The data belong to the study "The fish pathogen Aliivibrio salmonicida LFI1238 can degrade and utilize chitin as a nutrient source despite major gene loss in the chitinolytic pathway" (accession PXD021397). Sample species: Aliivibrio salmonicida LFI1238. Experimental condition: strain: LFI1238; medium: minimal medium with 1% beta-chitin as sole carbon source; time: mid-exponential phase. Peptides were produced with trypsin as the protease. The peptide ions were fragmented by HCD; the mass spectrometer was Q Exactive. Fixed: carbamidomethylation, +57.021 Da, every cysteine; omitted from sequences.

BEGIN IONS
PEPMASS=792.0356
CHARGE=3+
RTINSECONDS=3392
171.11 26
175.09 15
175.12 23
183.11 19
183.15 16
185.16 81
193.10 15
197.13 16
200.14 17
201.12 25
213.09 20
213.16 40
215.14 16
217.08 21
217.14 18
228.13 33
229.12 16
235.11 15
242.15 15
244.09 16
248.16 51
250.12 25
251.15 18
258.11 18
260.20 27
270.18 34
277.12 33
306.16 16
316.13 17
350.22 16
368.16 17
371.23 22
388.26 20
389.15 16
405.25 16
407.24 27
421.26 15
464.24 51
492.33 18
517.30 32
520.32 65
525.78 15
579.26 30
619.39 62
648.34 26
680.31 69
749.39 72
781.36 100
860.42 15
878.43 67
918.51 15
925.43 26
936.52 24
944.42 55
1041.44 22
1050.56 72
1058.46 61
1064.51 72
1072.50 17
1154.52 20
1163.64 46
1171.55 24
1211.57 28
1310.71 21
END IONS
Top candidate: IVGYFETDFMLNYTTDSETK [very high, 99%]
Mods: none; Monoisotopic mass: 2373.0722 Da; Share of listed intensity explained: 35%; Protein: Outer membrane protein (VSAL_I1132, B6EJ86); Residues: 81-100; Organism: Aliivibrio salmonicida; Observed mass: 2373.085 Da; Order not shown by the fragments: I1-V2, Y4-D8, S17-E18, T19-K20
Fragment assignments: 781.36: y(7), 185.16: a(2), 680.31: y(6), 1058.46: y(9), 944.42: y(8), 248.16: y(2), 464.24: y(4), 213.16: b(2), 270.18: b(3), 579.26: y(5), 925.43: b(8), 1171.55: y(10), 1041.44: y(9)-NH3, 1154.52: y(10)-NH3, 368.16: int(GYF), 1072.50: b(9)
Looks chimeric with: VAVHLVSTENLFWETMEQLK (3+), giving 171.11: b(2), 260.20: y(2), 388.26: y(3), 407.24: b(4), 517.30: y(4), 520.32: b(5), 619.39: b(6), 648.34: y(5), 749.39: y(6), 878.43: y(7), 936.52: b(9), 1050.56: b(10), 1064.51: y(8), 1163.64: b(11), 1211.57: y(9), 1310.71: b(12)